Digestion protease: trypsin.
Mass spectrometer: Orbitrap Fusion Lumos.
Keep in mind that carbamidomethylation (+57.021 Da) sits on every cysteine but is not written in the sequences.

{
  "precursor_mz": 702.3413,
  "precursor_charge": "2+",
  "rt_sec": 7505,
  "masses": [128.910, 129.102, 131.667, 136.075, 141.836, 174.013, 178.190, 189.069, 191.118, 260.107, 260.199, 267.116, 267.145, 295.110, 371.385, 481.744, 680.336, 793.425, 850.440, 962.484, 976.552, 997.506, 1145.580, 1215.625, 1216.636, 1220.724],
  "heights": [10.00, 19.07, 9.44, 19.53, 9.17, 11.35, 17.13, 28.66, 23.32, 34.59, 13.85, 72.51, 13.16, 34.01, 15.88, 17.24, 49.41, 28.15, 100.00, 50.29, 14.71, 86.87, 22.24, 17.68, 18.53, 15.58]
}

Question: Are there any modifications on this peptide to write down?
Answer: No.

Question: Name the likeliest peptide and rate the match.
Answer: GMAFFGLTEFQR
Posterior probability: 99%

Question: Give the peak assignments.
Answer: 189.069 [b2]; 260.107 [b3]; 680.336 [y5]; 793.425 [y6]; 850.440 [y7]; 997.506 [y8]; 1215.625 [y10]; 1216.636 [y10 isotope]

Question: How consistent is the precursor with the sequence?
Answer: The m/z should be 702.3425 in theory, so the error is -1.6 ppm.